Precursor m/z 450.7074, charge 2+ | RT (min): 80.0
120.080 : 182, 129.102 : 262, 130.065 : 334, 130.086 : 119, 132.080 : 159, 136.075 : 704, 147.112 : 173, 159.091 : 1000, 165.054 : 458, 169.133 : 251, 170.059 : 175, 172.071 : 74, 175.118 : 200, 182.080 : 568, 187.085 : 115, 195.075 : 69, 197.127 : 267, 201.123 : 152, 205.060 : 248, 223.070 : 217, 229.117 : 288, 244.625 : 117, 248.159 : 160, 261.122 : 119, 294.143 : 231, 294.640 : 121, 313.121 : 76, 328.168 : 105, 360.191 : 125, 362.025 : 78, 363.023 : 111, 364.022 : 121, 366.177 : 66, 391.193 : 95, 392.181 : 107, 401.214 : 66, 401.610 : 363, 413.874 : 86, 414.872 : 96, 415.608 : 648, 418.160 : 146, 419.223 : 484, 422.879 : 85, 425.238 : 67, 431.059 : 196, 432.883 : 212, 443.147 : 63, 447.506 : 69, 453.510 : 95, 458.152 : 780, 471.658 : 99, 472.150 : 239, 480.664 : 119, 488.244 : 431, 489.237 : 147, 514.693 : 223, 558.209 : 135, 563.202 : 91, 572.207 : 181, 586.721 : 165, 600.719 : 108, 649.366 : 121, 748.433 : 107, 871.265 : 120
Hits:
- VEYPVMY: more likely than not
Neutral mass: 899.400 Da
Annotated peaks: 136.08 (immonium Y), 182.08 (y1), 201.12 (a2), 229.12 (b2), 313.12 (y2), 392.18 (b3), 489.24 (b4)

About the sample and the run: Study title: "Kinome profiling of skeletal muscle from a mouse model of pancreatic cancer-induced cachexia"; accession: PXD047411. The sample was sourced from Mus musculus. Sample details: strain: C57BL/6J; material: quadriceps muscle; extract: multiplexed kinase inhibitor bead enrichment. Proteolysis was carried out with trypsin. Run on Q Exactive HF, fragmented with HCD.